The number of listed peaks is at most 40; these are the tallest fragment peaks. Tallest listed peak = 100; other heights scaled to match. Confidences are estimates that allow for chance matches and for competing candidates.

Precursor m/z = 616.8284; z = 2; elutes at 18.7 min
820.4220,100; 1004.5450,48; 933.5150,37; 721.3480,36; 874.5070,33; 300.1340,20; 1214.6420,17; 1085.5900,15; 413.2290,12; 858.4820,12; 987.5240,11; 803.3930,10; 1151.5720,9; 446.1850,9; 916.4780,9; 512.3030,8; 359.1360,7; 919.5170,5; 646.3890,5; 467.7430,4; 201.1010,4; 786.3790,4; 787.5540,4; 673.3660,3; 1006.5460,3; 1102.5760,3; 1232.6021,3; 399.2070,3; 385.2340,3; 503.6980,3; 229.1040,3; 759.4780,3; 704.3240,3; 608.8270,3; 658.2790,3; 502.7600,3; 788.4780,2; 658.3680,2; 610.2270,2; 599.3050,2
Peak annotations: 385.2340 is b7-H2O(2+), 446.1850 is y4, 512.3030 is b5, 704.3240 is y6-NH3, 721.3480 is y6, 803.3930 is y7-NH3, 820.4220 is y7, 874.5070 is b8, 916.4780 is y8-NH3, 933.5150 is y8, 987.5240 is y9-NH3, 1004.5450 is y9, 1085.5900 is b10
Best match: DLAIVKFSPNE, confident, 99%
Modified residues: none
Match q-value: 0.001
Organism: Staphylococcus aureus
Measured neutral mass: 1231.642 Da
Termini: one end was not made by the enzyme
Residues the ladder does not order: D1-L2, K6-F7, P9-N10

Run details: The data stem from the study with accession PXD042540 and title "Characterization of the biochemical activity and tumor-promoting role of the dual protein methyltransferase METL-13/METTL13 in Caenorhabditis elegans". Taxonomy: Caenorhabditis elegans. The digest was prepared with Glu-C.